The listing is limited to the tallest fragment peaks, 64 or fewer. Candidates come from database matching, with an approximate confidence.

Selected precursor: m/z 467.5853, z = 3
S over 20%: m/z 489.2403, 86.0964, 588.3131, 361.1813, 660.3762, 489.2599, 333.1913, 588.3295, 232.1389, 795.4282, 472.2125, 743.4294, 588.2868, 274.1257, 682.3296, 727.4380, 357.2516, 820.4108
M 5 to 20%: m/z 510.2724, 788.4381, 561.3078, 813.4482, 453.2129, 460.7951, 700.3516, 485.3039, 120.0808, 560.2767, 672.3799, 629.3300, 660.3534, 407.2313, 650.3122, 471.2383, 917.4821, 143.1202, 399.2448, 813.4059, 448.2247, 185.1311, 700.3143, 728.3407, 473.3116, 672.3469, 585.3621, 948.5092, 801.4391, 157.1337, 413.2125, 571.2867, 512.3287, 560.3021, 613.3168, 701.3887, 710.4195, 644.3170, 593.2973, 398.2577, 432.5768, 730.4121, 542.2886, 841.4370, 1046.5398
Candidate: ALGLEESLVQEGR
Reliability: very strong, 99%
Modifications: none
Molecular formula: C59H101N17O22
Calculated mass: 1399.7307 Da
Mass error: +2.4 ppm
Share of listed intensity explained: 39%
Bonds covered: 8 of 12
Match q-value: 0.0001
Organism: Homo sapiens
Measured neutral mass: 1399.734 Da
Stretches of unproven order: A1-L2, G3-E5, G12-R13
Fragment matches:
| m/z | ion |
|---|---|
| 489.2403 | y4 |
| 86.0964 | imm L/I |
| 588.3131 | y5 |
| 361.1813 | y3 |
| 232.1389 | y2 |
| 795.4282 | b8-H2O |
| 472.2125 | y4-NH3 |
| 682.3296 | b7-H2O |
| 788.4381 | y7 |
| 813.4482 | b8 |
| 700.3516 | b7 |
| 471.2383 | y4-H2O |
| 917.4821 | y8 |
| 185.1311 | b2 |
| 157.1337 | a2 |
| 571.2867 | y5-NH3 |
| 613.3168 | b6 |
| 701.3887 | y6 |

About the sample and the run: Sample species: Homo sapiens. Proteins were proteolysed with trypsin. The mass spectrometer was TripleTOF 5600.